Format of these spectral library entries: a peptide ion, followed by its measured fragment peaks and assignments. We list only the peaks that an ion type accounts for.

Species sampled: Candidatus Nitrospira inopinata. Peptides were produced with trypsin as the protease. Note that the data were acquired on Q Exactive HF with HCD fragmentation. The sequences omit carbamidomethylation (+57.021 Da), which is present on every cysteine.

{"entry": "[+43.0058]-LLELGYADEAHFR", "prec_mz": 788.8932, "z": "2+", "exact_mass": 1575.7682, "ions": {"120.081": [235, "imm F"], "129.103": [217, "a1"], "136.076": [86, "imm Y"], "157.098": [446, "b1"], "175.120": [128, "y1"], "215.140": [94, "internal LE-CO"], "242.186": [64, "a2"], "243.135": [325, "internal LE"], "270.182": [616, "b2"], "322.188": [90, "y2"], "356.219": [143, "internal LEL"], "399.225": [413, "b3"], "459.248": [84, "y3"], "504.731": [46, "y8++"], "512.310": [61, "b4"], "530.285": [141, "y4"], "533.243": [58, "y9++"], "569.331": [61, "b5"], "589.785": [59, "y10++"], "659.327": [270, "y5"], "774.354": [170, "y6"], "845.392": [357, "y7"], "1008.456": [259, "y8"], "1048.448": [59, "y9-NH3"], "1065.477": [999, "y9"], "1178.562": [411, "y10"], "1307.603": [210, "y11"]}}
Chance of being right: 0.90